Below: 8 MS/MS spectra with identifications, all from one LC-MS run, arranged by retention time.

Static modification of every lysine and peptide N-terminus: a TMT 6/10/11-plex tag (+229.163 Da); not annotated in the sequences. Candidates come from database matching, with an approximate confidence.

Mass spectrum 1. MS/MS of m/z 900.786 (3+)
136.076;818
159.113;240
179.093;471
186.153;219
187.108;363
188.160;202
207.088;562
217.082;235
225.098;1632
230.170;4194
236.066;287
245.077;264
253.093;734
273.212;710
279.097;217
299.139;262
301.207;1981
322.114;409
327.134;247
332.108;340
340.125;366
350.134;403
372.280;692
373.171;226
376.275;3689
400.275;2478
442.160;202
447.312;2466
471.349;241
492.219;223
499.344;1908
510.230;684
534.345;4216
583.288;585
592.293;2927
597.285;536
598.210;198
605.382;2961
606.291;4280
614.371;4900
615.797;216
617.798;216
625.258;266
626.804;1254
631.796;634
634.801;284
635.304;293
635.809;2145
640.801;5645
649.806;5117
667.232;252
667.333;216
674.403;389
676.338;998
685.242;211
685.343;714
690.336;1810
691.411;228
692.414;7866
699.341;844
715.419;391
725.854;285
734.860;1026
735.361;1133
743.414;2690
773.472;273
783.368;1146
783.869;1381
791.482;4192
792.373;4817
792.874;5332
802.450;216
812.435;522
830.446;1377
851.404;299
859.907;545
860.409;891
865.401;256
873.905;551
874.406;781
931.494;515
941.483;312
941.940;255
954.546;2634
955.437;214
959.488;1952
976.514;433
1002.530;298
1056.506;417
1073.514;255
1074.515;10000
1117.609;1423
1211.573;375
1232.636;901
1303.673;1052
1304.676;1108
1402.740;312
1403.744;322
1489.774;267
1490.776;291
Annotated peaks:
376.275,y1 +K
447.312,y2 +A
534.345,y3 +S
605.382,y4 +A
692.414,y5 +S
791.482,y6 +V
954.546,y7 +Y
1117.609,y8 +Y
1232.636,y9 +D
1303.673,y10 +A
1402.740,y11 +V
1489.774,y12 +S
301.207,b1 +A
400.275,b2 +V
499.344,b3 +V
614.371,b4 +D
743.414,b5 +E
830.446,b6 +S
959.488,b7 +E
1074.515,b8 +D
1211.573,b9 +H
606.291,b9²⁺
649.806,b10²⁺ +S
699.341,b11²⁺ +V
734.860,b12²⁺ +A
792.373,b13²⁺ +D
873.905,b14²⁺ +Y
955.437,b15²⁺ +Y
674.403,y5-H2O
773.472,y6-H2O
812.435,b6-H2O
941.483,b7-H2O
1056.506,b8-H2O
597.285,b9-H2O²⁺
640.801,b10-H2O²⁺
690.336,b11-H2O²⁺
725.854,b12-H2O²⁺
783.368,b13-H2O²⁺
273.212,a1
372.280,a2
471.349,a3
715.419,a5
802.450,a6
931.494,a7
159.113,SV-CO internal
187.108,SV internal
207.088,HS-H2O internal
217.082,ES internal
225.098,HS internal
245.077,DE internal
253.093,DH internal
279.097,DY internal
299.139,YY-CO internal
322.114,DHS-H2O internal
327.134,YY internal
332.108,DES internal
340.125,DHS internal
350.134,ADY internal
373.171,SVAD internal
442.160,DYY internal
136.076,immonium Y
230.170,intact tag
735.361,b12²⁺ iso1
783.869,b13-H2O²⁺ iso1
792.874,b13²⁺ iso1
874.406,b14²⁺ iso1
1304.676,y10 iso1
1403.744,y11 iso1
1490.776,y12 iso1
Assignment: AVVDESEDHSVADYYVSASAK, secure
Calculated mass: 2699.3332 Da; Bonds covered: 20 of 20; Measured neutral mass: 2699.336 Da

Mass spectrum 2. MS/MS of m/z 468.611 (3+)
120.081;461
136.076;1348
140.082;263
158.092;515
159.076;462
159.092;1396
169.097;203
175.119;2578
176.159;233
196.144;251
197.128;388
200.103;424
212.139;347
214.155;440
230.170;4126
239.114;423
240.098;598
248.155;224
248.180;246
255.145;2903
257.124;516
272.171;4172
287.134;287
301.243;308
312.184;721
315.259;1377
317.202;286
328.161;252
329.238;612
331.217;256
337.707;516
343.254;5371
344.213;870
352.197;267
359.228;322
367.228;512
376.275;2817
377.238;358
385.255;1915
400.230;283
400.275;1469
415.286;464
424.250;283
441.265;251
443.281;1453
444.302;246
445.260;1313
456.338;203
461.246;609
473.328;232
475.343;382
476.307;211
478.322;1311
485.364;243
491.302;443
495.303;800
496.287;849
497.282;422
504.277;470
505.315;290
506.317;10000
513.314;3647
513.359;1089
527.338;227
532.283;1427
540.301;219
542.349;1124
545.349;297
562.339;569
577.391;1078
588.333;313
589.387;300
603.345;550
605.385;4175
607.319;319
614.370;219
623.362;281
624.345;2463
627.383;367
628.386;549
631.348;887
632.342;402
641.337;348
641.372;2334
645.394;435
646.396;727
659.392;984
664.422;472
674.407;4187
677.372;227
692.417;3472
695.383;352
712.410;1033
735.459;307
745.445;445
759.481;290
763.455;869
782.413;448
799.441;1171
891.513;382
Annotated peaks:
175.119,y1 +R
272.171,y2 +P
385.255,y3 +I
513.314,y4 +Q
641.372,y5 +Q
712.410,y6 +A
799.441,y7 +S
343.254,b1 +L
506.317,b2 +Y
605.385,b3 +V
692.417,b4 +S
763.455,b5 +A
891.513,b6 +Q
158.092,y1-NH3
255.145,y2-NH3
495.303,y4-H2O
496.287,y4-NH3
624.345,y5-NH3
695.383,y6-NH3
782.413,y7-NH3
674.407,b4-H2O
745.445,b5-H2O
315.259,a1
478.322,a2
577.391,a3
664.422,a4
735.459,a5
159.076,SA internal
200.103,AQ internal
257.124,QQ internal
287.134,SAQ internal
328.161,AQQ internal
136.076,immonium Y
230.170,intact tag
Assignment: LYVSAQQIPR, secure
Calculated mass: 1402.8135 Da; Bonds covered: 9 of 9; Measured neutral mass: 1402.811 Da

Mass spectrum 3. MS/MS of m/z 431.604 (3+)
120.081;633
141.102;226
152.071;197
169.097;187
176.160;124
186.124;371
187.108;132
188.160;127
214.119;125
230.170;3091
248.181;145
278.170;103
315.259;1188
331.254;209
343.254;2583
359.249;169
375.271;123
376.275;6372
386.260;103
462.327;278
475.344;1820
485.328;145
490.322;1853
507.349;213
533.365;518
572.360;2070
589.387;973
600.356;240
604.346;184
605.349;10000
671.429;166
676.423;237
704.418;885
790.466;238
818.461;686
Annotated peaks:
376.275,y1 +K
475.344,y2 +V
589.387,y3 +N
343.254,b1 +I
490.322,b2 +F
605.349,b3 +D
704.418,b4 +V
818.461,b5 +N
359.249,y1-NH3
572.360,y3-NH3
671.429,y4-NH3
315.259,a1
462.327,a2
676.423,a4
790.466,a5
186.124,VN-CO internal
214.119,VN internal
120.081,immonium F
230.170,intact tag
Assignment: IFDVNVK, secure
Calculated mass: 1291.7906 Da; Bonds covered: 6 of 6; Measured neutral mass: 1291.790 Da

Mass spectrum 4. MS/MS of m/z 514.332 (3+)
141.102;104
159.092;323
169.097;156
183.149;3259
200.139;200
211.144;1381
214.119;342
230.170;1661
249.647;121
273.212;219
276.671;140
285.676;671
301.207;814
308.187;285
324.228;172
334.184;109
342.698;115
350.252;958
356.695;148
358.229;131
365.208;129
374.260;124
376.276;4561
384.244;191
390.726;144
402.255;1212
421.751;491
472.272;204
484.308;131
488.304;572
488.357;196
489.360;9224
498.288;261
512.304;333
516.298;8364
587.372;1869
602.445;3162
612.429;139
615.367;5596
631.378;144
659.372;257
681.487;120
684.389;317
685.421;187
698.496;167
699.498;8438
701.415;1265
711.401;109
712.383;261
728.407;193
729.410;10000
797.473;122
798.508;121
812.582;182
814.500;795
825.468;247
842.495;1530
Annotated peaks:
376.276,y1 +K
489.360,y2 +L
602.445,y3 +I
699.498,y4 +P
350.252,y4²⁺
812.582,y5 +L
301.207,b1 +A
402.255,b2 +T
516.298,b3 +N
615.367,b4 +V
729.410,b5 +N
842.495,b6 +L
681.487,y4-H2O
384.244,b2-H2O
498.288,b3-H2O
711.401,b5-H2O
712.383,b5-NH3
825.468,b6-NH3
273.212,a1
374.260,a2
488.304,a3
587.372,a4
701.415,a5
814.500,a6
183.149,LP-CO internal
211.144,LP internal
214.119,NV internal
324.228,LPI internal
230.170,intact tag
Assignment: ATNVNLPILK, secure
Calculated mass: 1539.9754 Da; Bonds covered: 9 of 9; Measured neutral mass: 1539.974 Da

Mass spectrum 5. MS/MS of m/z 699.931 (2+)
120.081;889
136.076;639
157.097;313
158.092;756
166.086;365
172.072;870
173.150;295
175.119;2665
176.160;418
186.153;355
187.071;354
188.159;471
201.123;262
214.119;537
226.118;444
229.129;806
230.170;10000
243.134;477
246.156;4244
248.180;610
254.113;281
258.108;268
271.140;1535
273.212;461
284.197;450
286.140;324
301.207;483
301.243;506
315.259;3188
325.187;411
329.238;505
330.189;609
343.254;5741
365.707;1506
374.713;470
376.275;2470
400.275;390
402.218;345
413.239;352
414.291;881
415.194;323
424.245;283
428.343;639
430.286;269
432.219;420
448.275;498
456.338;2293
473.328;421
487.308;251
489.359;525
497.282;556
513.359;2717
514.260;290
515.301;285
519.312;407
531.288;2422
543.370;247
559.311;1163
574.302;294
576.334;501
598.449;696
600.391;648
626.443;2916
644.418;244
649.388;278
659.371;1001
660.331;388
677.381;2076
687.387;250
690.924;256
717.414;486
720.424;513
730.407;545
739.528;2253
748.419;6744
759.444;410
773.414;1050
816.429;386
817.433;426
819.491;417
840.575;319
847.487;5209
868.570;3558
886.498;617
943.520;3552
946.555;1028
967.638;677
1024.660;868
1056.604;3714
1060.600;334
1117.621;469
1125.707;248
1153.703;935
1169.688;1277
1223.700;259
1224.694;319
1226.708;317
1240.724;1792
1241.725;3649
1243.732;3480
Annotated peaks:
175.119,y1 +R
246.156,y2 +A
432.219,y4 +GE
531.288,y5 +V
660.331,y6 +E
773.414,y7 +L
886.498,y8 +I
943.520,y9 +G
1056.604,y10 +I
343.254,b1 +L
456.338,b2 +I
513.359,b3 +G
626.443,b4 +I
739.528,b5 +L
868.570,b6 +E
967.638,b7 +V
1024.660,b8 +G
1153.703,b9 +E
158.092,y1-NH3
229.129,y2-NH3
415.194,y4-NH3
514.260,y5-NH3
315.259,a1
428.343,a2
598.449,a4
840.575,a6
1125.707,a9
690.924,parent-H2O²⁺
157.097,VG internal
187.071,GE internal
243.134,LE internal
258.108,GEA internal
284.197,IGI internal
286.140,EVG internal
413.239,GILE internal
230.170,intact tag
Assignment: LIGILEVGEAR, secure
Calculated mass: 1397.8445 Da; Bonds covered: 10 of 10; Measured neutral mass: 1397.847 Da

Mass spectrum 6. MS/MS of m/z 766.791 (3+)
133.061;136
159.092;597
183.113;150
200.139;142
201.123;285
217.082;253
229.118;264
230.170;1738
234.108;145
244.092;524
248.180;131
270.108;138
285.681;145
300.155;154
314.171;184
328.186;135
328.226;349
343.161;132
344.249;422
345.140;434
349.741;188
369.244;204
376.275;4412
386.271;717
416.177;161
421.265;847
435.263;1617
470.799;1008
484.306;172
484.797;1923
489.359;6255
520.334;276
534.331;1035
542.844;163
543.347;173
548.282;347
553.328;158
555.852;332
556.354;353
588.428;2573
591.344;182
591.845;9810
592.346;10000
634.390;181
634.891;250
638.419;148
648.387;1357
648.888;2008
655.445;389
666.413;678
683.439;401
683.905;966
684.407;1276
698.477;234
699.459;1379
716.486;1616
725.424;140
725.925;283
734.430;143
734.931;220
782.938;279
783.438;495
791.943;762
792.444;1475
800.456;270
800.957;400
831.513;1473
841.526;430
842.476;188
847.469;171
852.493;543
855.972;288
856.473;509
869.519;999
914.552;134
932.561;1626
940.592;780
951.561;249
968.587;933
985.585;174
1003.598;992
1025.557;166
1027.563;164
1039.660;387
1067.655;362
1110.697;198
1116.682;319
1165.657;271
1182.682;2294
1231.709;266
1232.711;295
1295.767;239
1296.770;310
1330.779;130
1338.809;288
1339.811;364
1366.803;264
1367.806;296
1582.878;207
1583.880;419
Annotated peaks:
376.275,y1 +K
489.359,y2 +L
588.428,y3 +V
716.486,y4 +Q
831.513,y5 +D
932.561,y6 +T
1003.598,y7 +A
1116.682,y8 +L
1231.709,y9 +D
1330.779,y10 +V
386.271,b1 +R
285.681,b3²⁺ +PS
683.439,b4 +I
869.519,b5 +W
435.263,b5²⁺
968.587,b6 +V
484.797,b6²⁺
1067.655,b7 +V
534.331,b7²⁺
1182.682,b8 +D
591.845,b8²⁺
1295.767,b9 +L
648.387,b9²⁺
1366.803,b10 +A
683.905,b10²⁺
734.430,b11²⁺ +T
1582.878,b12 +D
791.943,b12²⁺
855.972,b13²⁺ +Q
698.477,y4-H2O
699.459,y4-NH3
914.552,y6-H2O
985.585,y7-H2O
553.328,b3-NH3
666.413,b4-NH3
852.493,b5-NH3
951.561,b6-NH3
1165.657,b8-NH3
725.424,b11-H2O²⁺
782.938,b12-H2O²⁺
655.445,a4
841.526,a5
940.592,a6
1039.660,a7
1338.809,a10
183.113,SI-H2O internal
201.123,SI internal
217.082,TD internal
229.118,DL internal
244.092,DQ internal
300.155,DLA internal
314.171,VVD internal
328.186,VDL internal
343.161,DQV internal
345.140,TDQ internal
416.177,ATDQ internal
159.092,immonium W
230.170,intact tag
592.346,b8²⁺ iso1
648.888,b9²⁺ iso1
684.407,b10²⁺ iso1
734.931,b11²⁺ iso1
783.438,b12-H2O²⁺ iso1
856.473,b13²⁺ iso1
1232.711,y9 iso1
1296.770,b9 iso1
1339.811,a10 iso1
1367.806,b10 iso1
Assignment: RPSIWVVDLATDQVLK, secure
Calculated mass: 2297.3513 Da; Bonds covered: 14 of 15; Measured neutral mass: 2297.351 Da

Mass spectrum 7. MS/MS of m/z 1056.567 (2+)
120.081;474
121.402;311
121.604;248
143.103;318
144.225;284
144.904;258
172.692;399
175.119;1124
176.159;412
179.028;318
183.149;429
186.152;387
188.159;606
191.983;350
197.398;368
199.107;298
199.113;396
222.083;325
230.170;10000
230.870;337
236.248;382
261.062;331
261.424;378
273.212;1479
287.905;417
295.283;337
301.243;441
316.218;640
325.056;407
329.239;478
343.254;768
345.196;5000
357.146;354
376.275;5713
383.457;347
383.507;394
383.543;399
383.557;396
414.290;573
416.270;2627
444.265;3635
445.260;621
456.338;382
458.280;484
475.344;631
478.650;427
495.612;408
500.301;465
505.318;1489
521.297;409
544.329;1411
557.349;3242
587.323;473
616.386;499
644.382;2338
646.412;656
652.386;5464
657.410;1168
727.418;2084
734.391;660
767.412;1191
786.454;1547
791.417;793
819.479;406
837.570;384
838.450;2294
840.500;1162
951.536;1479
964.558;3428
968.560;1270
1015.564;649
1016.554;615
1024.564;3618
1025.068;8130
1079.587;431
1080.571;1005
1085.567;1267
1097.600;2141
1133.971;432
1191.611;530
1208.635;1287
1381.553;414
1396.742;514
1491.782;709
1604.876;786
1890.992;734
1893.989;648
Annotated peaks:
376.275,y1 +K
505.318,y2 +E
652.386,y3 +F
767.412,y4 +D
838.450,y5 +A
951.536,y6 +L
1080.571,y7 +E
1208.635,y8 +Q
345.196,b1 +D
444.265,b2 +V
557.349,b3 +L
644.382,b4 +S
791.417,b5 +M(+15.99)
1191.611,y8-NH3
1491.782,y11-CH4SO
1604.876,y12-CH4SO
727.418,b5-CH4SO
840.500,b6-CH4SO
968.560,b7-CH4SO
1097.600,b8-CH4SO
1396.742,b11-CH4SO
416.270,a2
616.386,a4
1024.564,parent-CH4SO²⁺
120.081,immonium F
230.170,intact tag
1025.068,parent-CH4SO²⁺ iso1
Assignment: DVLSM(+15.99)IQELADFEK, secure
Calculated mass: 2111.1226 Da; Bonds covered: 13 of 13; Measured neutral mass: 2111.119 Da

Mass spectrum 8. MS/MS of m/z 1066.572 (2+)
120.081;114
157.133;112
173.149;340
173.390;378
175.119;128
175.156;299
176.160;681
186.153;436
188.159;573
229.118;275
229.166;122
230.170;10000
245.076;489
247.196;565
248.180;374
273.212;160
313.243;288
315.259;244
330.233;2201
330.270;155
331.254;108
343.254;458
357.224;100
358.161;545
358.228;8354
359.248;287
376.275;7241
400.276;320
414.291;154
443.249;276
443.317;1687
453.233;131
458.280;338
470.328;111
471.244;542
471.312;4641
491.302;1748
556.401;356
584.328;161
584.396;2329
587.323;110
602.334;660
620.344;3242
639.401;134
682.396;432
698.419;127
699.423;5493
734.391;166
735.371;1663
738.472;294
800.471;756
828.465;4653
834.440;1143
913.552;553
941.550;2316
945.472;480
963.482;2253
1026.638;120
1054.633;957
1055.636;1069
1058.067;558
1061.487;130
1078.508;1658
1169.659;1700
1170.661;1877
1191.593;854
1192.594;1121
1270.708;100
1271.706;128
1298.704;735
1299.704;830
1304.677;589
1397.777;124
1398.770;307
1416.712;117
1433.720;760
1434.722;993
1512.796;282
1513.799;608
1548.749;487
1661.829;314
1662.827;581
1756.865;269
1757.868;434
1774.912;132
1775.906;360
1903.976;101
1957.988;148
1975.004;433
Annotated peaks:
376.275,y1 +K
491.302,y2 +D
620.344,y3 +E
735.371,y4 +D
834.440,y5 +V
963.482,y6 +E
1078.508,y7 +D
1191.593,y8 +I
1304.677,y9 +L
1433.720,y10 +E
1548.749,y11 +D
1661.829,y12 +L
1774.912,y13 +I
358.228,b1 +Q
471.312,b2 +I
584.396,b3 +L
699.423,b4 +D
828.465,b5 +E
941.550,b6 +L
1054.633,b7 +I
1169.659,b8 +D
1298.704,b9 +E
1397.777,b10 +V
1512.796,b11 +D
1756.865,b13 +ED
359.248,y1-NH3
602.334,y3-H2O
945.472,y6-H2O
1061.487,y7-NH3
682.396,b4-NH3
330.233,a1
443.317,a2
556.401,a3
800.471,a5
913.552,a6
1026.638,a7
1270.708,a9
1058.067,parent-NH3²⁺
229.118,LD internal
245.076,DE internal
358.161,LDE internal
471.244,ILDE internal
230.170,intact tag
1055.636,b7 iso1
1170.661,b8 iso1
1192.594,y8 iso1
1271.706,a9 iso1
1299.704,b9 iso1
1434.722,y10 iso1
1662.827,y12 iso1
1757.868,b13 iso1
Assignment: QILDELIDEVDEDK, secure
Calculated mass: 2131.1302 Da; Bonds covered: 13 of 13; Measured neutral mass: 2131.129 Da

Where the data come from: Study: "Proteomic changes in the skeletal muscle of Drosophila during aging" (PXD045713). Sample: Drosophila melanogaster. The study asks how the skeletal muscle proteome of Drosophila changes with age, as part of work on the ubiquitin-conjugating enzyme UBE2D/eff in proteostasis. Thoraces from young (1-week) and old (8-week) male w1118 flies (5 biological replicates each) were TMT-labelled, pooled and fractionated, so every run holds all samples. Experimental condition: run type: fraction series; strain: w1118; material: thorax (skeletal muscle), male; mixed conditions: age 1 week and 8 weeks; fraction: 6. The proteins underwent trypsin digestion. Precursors were fragmented using HCD; instrument: Orbitrap Fusion.